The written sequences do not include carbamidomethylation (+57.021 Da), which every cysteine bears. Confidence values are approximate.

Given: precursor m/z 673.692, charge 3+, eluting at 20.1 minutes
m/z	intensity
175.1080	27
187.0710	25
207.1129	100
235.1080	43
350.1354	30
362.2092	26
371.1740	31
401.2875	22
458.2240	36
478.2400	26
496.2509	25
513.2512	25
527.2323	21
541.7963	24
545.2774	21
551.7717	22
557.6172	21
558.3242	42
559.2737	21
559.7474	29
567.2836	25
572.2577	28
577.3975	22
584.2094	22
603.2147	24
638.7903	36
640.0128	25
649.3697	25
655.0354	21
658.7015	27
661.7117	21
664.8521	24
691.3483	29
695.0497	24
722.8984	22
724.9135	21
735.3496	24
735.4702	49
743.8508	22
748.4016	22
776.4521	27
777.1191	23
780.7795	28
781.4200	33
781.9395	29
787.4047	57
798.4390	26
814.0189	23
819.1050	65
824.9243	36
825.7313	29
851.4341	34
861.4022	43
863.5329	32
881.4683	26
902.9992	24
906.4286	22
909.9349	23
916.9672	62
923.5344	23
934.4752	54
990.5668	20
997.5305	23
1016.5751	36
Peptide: DHIRRPMNAFMIFSKR
Match confidence: very low, 30%
Neutral mass: 2018.054 Da
Assigned peaks: nothing assigned

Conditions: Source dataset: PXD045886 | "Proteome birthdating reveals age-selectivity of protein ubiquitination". The sample material stems from Homo sapiens. Experimental condition: treatment: vehicle (DMSO). The peptides come from proteins digested with trypsin. Data were collected with HCD fragmentation on Orbitrap Fusion Lumos.